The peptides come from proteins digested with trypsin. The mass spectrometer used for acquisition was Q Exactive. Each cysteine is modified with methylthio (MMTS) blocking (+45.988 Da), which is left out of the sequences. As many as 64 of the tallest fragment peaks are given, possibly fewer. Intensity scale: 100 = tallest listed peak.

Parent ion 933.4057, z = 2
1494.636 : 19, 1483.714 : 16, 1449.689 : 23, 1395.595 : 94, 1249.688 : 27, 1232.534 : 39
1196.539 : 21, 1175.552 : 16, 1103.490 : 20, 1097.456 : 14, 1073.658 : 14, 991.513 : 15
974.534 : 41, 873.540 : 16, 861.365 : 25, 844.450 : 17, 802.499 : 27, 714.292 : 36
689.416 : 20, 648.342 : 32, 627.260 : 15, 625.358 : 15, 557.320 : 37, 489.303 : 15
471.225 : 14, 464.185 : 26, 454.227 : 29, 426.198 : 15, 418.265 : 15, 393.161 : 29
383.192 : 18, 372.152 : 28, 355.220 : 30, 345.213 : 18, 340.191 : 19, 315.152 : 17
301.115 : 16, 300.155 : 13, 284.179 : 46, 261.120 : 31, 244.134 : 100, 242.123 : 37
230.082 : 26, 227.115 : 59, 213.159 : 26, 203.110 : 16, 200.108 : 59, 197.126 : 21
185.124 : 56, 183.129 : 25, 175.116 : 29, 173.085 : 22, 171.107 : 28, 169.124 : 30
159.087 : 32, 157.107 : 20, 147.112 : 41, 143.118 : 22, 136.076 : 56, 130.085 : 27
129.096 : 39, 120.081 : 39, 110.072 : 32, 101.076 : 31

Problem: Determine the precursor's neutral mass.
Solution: Multiplying (m/z − 1.00728) by 2 gives a neutral mass of 1864.797 Da.

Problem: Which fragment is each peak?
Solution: 120.081 [immonium F], 130.085 [y1-NH3], 136.076 [immonium Y], 147.112 [y1], 372.152 [b4], 393.161 [y3], 471.225 [b5], 627.260 [y5], 714.292 [y6], 861.365 [y7], 1103.490 [y9], 1232.534 [y10], 1395.595 [y11], 1494.636 [y12]

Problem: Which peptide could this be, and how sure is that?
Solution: GDAQVYEELFSYACPK
Probability correct: 0.98

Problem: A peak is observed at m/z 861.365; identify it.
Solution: The annotation at m/z 861.365 is y7, which stands for the last 7 residues (FSYACPK), charge 1+.

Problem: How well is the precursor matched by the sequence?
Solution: By calculation the m/z is 933.4079, which means an error of -2.3 ppm.

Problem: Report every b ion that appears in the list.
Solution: b4 and b5.

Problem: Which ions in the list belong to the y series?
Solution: y1, y3, y5, y6, y7, y9, y10, y11 and y12.